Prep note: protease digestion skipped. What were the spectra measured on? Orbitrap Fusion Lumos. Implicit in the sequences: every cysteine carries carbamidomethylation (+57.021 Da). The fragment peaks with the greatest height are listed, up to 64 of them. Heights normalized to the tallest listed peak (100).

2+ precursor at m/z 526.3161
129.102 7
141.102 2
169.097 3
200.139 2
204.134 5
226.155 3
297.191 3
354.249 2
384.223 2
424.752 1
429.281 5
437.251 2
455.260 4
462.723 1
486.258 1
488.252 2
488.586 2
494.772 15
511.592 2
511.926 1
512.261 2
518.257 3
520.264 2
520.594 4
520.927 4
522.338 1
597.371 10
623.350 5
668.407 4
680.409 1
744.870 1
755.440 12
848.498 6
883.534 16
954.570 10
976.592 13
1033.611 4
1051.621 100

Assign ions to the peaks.
prec 1051.62, y9 883.53, b10 976.59, y8 755.44, y6 597.37, y10 954.57, b9 848.50, y2 204.13, y4 429.28, b7 623.35, y7 668.41, b5 455.26, b3 297.19, b2 169.10, a2 141.10, int PKK 354.25, b5-H2O 437.25, b4 384.22, b9^2 424.75, int PAPKK 522.34

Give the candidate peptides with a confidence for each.
PAKSAPAPKKG (0.99)

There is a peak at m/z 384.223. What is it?
Assignment for m/z 384.223: b4, i.e. the first 4 residues (PAKS), charge 1+.

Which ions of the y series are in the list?
y2, y4, y6, y7, y8, y9 and y10.

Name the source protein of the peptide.
Histone H2B type 1-H (H2BC9, Q93079), residues 4 to 14 (not unique: other genes encoding it, 7).